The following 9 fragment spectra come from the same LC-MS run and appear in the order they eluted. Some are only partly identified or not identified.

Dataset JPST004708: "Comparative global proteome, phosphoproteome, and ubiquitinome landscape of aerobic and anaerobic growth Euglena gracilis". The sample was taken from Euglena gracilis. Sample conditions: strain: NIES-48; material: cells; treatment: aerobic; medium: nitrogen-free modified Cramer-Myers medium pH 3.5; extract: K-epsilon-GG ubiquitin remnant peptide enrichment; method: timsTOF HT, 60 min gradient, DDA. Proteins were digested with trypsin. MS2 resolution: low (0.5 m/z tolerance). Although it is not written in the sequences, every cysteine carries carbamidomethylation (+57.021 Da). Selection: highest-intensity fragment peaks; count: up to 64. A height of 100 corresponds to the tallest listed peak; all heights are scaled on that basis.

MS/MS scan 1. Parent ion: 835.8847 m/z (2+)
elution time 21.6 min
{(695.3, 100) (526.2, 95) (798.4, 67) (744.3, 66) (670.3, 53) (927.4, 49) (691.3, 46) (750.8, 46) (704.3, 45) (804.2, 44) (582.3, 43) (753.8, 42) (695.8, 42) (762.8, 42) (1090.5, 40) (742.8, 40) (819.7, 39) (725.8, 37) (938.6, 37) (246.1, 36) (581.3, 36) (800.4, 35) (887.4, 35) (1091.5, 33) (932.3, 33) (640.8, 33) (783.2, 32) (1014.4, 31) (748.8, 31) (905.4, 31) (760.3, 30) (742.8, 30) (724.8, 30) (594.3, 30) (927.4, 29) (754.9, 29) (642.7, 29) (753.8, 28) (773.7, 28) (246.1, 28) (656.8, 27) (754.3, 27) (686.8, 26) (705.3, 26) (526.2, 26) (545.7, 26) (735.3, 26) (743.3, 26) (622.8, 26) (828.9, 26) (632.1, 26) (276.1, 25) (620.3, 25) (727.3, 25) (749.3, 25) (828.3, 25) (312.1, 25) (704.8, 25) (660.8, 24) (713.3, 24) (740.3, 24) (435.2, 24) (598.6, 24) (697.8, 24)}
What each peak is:
246.1  y2
526.2  b4
545.7  b9++
581.3  y5
670.3  b6
713.3  b12++
727.3  y6-NH3
742.8  y12++
744.3  y6
798.4  b7
800.4  y13++
927.4  b8
1090.5  b9
1091.5  b9 iso1
Plausible peptides:
1) ADPK[GG]GSQEYFSTVQ: 99%
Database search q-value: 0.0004

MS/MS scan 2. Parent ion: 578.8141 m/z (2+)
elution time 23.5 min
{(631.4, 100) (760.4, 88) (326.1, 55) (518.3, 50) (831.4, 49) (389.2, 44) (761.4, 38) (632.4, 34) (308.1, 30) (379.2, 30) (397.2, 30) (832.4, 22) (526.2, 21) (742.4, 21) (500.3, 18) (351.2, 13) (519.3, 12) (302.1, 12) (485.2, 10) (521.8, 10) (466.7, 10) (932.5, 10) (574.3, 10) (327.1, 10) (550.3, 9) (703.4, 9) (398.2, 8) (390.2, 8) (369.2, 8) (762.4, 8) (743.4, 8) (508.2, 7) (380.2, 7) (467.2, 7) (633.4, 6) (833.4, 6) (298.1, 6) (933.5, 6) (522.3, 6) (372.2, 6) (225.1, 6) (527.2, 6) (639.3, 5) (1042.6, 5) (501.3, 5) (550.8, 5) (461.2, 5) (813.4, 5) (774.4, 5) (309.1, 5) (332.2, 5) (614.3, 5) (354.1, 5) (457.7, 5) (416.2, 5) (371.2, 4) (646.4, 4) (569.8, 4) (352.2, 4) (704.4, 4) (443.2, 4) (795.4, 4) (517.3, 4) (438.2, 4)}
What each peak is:
225.1  b2
298.1  a3
308.1  b3-H2O
326.1  b3
369.2  a4
371.2  y2-H2O
379.2  b4-H2O
389.2  y2
390.2  y2 iso1
397.2  b4
398.2  b4 iso1
416.2  y6++
466.7  y7++
500.3  y3-H2O
508.2  b5-H2O
518.3  y3
519.3  y3 iso1
526.2  b5
527.2  b5 iso1
569.8  parent-H2O++
614.3  y4-NH3
631.4  y4
632.4  y4 iso1
639.3  b6
742.4  y5-H2O
760.4  y5
761.4  y5 iso1
813.4  y6-H2O
831.4  y6
832.4  y6 iso1
932.5  y7
933.5  y7 iso1
Plausible peptides:
1) [Gln->pyro-Glu]-QLTAELEK[GG]K: 95%
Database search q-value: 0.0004

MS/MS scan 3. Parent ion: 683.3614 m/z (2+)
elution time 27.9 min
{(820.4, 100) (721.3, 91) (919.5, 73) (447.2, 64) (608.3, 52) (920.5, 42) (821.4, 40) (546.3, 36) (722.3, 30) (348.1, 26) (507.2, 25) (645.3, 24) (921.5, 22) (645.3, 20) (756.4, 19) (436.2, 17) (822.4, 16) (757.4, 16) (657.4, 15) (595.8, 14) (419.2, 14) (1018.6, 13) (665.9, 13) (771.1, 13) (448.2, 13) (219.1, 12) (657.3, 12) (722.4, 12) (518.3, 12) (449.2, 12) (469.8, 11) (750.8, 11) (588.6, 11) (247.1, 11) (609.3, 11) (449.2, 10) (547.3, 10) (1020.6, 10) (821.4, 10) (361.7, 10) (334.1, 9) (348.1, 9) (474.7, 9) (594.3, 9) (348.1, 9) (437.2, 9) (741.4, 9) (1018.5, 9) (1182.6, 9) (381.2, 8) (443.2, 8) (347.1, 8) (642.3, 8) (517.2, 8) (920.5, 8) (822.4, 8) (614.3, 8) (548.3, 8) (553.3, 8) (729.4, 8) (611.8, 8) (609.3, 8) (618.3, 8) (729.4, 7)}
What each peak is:
348.1  b3
419.2  a4
436.2  y3
447.2  b4
448.2  b4 iso1
507.2  y4
518.3  a5
546.3  b5
547.3  b5 iso1
608.3  y5
609.3  y5 iso1
645.3  b6
721.3  y6
722.3  y6 iso1
820.4  y7
821.4  y7 iso1
919.5  y8
920.5  y8 iso1
1018.6  y9
Plausible peptides:
1) LSM[Oxidation]VVVLTAM[Oxidation]NR: 99%
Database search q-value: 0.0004

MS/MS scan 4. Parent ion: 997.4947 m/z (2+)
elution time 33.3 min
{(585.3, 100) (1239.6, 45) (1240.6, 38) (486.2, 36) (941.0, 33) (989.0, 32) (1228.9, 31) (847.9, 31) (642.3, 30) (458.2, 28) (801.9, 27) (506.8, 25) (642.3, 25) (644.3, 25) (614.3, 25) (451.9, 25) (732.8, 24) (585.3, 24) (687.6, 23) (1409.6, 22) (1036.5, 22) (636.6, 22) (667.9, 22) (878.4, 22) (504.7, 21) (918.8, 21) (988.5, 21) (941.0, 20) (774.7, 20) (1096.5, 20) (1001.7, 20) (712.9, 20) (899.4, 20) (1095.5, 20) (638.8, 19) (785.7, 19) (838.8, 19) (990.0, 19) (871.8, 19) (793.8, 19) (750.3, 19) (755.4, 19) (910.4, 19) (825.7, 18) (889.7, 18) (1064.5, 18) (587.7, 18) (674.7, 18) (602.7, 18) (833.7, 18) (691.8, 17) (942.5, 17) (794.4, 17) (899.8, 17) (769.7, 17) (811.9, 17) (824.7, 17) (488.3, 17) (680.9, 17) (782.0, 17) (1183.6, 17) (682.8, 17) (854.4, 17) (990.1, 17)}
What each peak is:
458.2  a4
486.2  b4
488.3  y3
585.3  b5
614.3  a6
642.3  b6
755.4  b7
794.4  b8-H2O
847.9  y15++
899.4  b9
941.0  y17++
988.5  parent-H2O++
1095.5  y9
1239.6  y11
1240.6  y11 iso1
1409.6  y13
Plausible peptides:
1) LGEWVGLGSYDSAGNVK[GG]K: 70%
2) LGEWVGLGSYDSAGNVKK[GG]: 30%
Same sequence; the site is what is uncertain.

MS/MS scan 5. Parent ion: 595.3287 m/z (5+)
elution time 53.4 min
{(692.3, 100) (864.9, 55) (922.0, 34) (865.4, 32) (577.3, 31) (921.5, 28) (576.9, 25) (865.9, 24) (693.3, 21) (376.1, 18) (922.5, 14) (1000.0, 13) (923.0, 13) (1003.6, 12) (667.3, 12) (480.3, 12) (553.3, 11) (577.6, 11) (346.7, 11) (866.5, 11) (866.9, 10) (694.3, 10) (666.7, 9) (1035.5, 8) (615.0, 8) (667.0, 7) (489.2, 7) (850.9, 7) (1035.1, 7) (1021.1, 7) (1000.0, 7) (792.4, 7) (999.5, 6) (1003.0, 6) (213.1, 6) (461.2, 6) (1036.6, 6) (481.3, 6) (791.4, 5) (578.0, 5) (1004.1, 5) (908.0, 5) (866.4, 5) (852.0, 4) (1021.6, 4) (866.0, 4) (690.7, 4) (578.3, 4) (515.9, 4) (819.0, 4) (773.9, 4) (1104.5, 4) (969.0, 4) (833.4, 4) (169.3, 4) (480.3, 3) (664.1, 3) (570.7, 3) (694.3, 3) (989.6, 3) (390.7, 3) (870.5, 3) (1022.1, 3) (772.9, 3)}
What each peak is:
346.7  y6++
480.3  y4
577.3  b15+++ or y5-H2O
666.7  b18+++
692.3  y6
693.3  y6 iso1
772.9  b13++
791.4  y7
864.9  b15++
922.0  b16++
1000.0  b18++
1035.5  b19++
Plausible peptides:
1) MRIAEVYHGRLAM[Oxidation]LAIVGALVPDYLGK: 55%
2) M[Oxidation]RIAEVYHGRLAMLAIVGALVPDYLGK: 35%
Same sequence; the site is what is uncertain.

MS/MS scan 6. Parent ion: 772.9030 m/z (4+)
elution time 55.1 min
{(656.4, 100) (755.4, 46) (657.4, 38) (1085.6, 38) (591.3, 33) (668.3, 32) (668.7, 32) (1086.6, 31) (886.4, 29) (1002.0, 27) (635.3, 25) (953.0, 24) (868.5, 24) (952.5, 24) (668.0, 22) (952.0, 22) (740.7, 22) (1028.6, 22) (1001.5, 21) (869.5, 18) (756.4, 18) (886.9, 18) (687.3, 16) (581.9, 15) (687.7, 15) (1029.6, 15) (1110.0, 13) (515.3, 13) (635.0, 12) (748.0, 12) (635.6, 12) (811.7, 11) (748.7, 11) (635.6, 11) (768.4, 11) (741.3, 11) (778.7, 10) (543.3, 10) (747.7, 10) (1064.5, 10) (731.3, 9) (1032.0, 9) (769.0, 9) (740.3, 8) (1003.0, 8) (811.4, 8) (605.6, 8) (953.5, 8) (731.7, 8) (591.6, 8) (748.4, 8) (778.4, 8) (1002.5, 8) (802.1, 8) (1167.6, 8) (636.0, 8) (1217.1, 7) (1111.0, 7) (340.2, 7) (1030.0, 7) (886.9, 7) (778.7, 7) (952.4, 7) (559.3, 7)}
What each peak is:
559.3  y5
656.4  y6
657.4  y6 iso1
668.7  b17+++
741.3  b19+++ or y20-H2O+++
747.7  y20+++
755.4  y7
756.4  y7 iso1
768.4  parent-H2O++++
868.5  y8
953.0  b16++
1028.6  y9
1029.6  y9 iso1
1085.6  y10
1086.6  y10 iso1
1217.1  b21++
Plausible peptides:
1) M[Oxidation]RVAEVFHGRLAM[Oxidation]LCTVGCIVPELLGK: 90%
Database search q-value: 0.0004

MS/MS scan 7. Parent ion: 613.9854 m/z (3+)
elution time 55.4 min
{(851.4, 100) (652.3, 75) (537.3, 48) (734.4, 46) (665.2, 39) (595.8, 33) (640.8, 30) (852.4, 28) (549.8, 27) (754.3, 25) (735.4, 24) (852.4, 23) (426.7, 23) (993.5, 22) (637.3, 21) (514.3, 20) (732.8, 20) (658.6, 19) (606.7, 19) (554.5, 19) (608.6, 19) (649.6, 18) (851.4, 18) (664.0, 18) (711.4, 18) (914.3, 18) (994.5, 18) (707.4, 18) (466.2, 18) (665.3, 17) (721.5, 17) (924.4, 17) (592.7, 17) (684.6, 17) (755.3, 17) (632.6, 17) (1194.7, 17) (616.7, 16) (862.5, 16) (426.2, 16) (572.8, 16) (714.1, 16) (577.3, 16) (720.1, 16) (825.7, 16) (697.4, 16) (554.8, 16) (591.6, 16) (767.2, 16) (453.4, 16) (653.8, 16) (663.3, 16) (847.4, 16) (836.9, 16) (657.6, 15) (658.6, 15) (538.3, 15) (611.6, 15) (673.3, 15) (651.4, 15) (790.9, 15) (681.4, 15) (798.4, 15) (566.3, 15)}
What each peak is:
514.3  b5-H2O
663.3  b6
734.4  b7
735.4  b7 iso1
754.3  y5
847.4  b8
851.4  y6
993.5  y8
Plausible peptides:
1) LGFITMAIAAPTEYWR: 90%
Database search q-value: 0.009

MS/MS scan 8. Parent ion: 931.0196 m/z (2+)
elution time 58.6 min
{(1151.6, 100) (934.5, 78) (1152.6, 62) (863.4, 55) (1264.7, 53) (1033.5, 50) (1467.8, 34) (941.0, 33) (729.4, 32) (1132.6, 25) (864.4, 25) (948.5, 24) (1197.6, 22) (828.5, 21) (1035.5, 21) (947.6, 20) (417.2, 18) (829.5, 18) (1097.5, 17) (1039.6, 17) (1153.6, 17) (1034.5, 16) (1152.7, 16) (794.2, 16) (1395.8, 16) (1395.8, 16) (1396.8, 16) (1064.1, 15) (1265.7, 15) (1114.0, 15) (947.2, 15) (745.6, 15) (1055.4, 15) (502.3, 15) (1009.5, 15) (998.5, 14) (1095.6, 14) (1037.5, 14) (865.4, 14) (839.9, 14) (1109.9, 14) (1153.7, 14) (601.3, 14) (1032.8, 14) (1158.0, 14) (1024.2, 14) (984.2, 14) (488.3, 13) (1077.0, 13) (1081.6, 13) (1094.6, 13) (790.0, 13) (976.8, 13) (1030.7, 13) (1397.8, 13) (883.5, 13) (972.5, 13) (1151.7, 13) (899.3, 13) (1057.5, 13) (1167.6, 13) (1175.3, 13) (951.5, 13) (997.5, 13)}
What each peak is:
417.2  b4
488.3  b5
601.3  b6
729.4  b7
828.5  b8
863.4  y6
864.4  y6 iso1
934.5  y7
998.5  b10
1033.5  y8
1034.5  y8 iso1
1095.6  b11
1132.6  y9
Plausible peptides:
1) FAVVALQVVAPLEYWR: 99%
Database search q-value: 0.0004

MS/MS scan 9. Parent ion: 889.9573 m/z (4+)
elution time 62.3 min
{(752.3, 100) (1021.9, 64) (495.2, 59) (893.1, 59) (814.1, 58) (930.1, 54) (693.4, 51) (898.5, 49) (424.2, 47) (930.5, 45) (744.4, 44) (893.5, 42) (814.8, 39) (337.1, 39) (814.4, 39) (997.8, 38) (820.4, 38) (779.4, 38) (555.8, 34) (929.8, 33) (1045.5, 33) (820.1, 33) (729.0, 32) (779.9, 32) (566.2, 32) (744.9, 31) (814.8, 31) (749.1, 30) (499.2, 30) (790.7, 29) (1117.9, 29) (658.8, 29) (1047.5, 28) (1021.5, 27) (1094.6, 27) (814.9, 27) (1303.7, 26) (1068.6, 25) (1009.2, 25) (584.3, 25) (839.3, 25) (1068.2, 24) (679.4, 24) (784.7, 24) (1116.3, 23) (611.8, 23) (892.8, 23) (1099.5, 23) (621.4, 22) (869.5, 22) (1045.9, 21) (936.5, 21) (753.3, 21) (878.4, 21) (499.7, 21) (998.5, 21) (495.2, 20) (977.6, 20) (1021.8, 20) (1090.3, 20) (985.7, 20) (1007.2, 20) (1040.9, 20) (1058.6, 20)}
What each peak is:
337.1  y3
424.2  y4
495.2  y5
499.2  b9++
555.8  b10++
566.2  y6
584.3  b11++
693.4  b13++
729.0  b23+++
744.4  b14++
752.3  y7
753.3  y7 iso1
779.4  b7
779.9  b15++
820.4  b26+++
869.5  b27+++
898.5  b28+++
929.8  y19++
997.8  b30+++
1021.9  b31+++
1045.5  b32+++
1099.5  y10
Plausible peptides:
1) HARLAMVAFLGFATAAAKTGAGATTAFSIWAASFGN: 90%
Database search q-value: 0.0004